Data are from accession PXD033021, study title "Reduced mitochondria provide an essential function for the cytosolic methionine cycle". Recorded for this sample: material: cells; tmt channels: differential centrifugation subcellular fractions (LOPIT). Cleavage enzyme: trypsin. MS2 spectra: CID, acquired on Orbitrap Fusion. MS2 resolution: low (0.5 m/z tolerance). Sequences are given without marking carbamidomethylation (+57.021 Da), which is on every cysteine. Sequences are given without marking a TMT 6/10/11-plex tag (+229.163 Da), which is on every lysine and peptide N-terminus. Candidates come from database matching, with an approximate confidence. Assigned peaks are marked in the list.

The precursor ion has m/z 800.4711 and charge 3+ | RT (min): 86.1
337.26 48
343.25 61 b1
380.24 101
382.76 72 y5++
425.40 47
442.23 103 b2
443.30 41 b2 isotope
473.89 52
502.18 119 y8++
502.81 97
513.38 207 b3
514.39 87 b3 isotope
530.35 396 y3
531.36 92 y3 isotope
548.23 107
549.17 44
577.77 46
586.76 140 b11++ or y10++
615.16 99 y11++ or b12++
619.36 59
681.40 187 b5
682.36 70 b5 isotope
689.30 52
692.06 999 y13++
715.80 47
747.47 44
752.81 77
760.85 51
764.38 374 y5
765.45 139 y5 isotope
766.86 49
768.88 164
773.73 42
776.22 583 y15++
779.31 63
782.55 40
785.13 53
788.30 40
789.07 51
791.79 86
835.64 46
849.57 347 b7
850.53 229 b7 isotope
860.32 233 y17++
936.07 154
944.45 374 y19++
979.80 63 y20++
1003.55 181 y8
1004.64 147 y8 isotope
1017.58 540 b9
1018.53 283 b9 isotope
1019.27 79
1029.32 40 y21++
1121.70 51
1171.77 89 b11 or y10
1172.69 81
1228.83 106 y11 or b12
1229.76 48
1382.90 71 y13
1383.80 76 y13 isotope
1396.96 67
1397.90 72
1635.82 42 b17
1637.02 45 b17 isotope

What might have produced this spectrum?
LVAPAPAPAPGGPAPAAPHPGK
Assignment confidence: 99%
Also possible: none in contention

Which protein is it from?
DUF590 family protein (PAPYR_6385, A0ABQ8UHW4), residues 515 to 536.

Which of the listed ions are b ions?
b1, b2, b3, b5, b7, b9 and b17.

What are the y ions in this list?
y3, y5, y8, y13, y15, y17, y19, y20 and y21.